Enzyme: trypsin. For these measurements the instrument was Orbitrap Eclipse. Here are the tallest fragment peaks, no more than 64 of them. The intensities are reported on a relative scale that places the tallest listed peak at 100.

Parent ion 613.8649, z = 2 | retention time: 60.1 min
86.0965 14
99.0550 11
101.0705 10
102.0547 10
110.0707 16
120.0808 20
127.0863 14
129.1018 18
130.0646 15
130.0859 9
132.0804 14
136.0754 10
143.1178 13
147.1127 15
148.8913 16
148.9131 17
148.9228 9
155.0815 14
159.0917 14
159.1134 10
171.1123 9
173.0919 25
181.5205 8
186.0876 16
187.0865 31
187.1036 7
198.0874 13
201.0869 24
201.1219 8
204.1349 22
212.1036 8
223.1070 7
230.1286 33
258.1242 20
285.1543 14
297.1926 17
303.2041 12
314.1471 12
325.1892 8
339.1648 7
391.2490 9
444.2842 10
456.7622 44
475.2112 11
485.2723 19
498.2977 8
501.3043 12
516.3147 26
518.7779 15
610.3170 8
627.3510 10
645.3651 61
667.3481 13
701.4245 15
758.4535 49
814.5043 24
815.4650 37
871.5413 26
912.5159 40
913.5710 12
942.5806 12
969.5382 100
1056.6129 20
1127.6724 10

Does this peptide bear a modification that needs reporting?
Negative.

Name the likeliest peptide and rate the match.
VANALLFTHLK - almost certain, 99%

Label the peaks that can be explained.
- y5, 645.37
- y6, 758.45
- y7, 871.54
- y9, 1056.61
- F immonium, 120.08
- y1-H2O, 129.10
- H immonium, 110.07
- y1, 147.11
- L/I immonium, 86.10
- b3, 285.15
- a2, 143.12
- y8, 942.58
- y10, 1127.67
- y5-H2O, 627.35
- b2, 171.11
- y1-NH3, 130.09
- y4, 498.30
- b4-NH3, 339.16

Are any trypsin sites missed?
No.

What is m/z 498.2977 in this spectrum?
m/z 498.2977 is labelled y4, which refers to the last 4 residues (THLK), charge 1+.

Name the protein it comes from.
Strictosidine synthase subfamily protein (TGME49_289580, S8F003), residues 345 to 355.